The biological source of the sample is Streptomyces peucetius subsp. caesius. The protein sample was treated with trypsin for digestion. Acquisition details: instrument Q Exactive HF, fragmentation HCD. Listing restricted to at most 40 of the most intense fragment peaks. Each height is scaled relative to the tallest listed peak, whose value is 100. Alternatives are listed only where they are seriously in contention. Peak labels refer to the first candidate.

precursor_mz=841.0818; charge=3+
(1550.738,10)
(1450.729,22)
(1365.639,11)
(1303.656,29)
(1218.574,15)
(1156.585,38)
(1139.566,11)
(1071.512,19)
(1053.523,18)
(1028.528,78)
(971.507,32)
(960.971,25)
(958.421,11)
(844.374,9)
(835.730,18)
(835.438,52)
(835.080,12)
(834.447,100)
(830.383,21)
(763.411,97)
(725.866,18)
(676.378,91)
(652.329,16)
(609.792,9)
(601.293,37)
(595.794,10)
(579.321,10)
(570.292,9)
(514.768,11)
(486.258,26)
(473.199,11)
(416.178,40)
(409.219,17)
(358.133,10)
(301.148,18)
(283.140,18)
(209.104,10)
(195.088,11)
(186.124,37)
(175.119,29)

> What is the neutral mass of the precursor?
With 1.00728 as the proton mass, (m/z − 1.00728) × 3 = 2520.224 Da.

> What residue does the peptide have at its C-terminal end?
R = arginine.

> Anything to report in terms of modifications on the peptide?
Modifications to report: none.

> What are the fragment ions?
ion	m/z
y_1	175.12
b_2	186.12
GH internal	195.09
HA internal	209.10
b_3-H2O	283.14
b_3	301.15
y_3	409.22
b_4	416.18
b_5	473.20
y_9++	486.26
y_10++	514.77
y_5	579.32
b_6	601.29
b_12++	609.79
y_12++	652.33
y_6	676.38
y_13++	725.87
y_7	763.41
y_8	834.45
precursor-H2O+++	835.08
b_10	958.42
y_18++	960.97
y_9	971.51
y_10	1028.53
y_20++	1053.52
b_11	1071.51
y_11-NH3	1139.57
y_11	1156.59
b_12	1218.57
y_12	1303.66
b_13	1365.64
y_13	1450.73
b_15	1550.74

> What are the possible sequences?
GKDDGKGGDQIFFQGHASPGIYAR
Reliability: very strong

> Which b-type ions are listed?
b2, b3, b4, b5, b6, b10, b11, b12, b13 and b15.

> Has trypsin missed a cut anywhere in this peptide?
Cleavage was missed after K2 and K6, for a total of 2.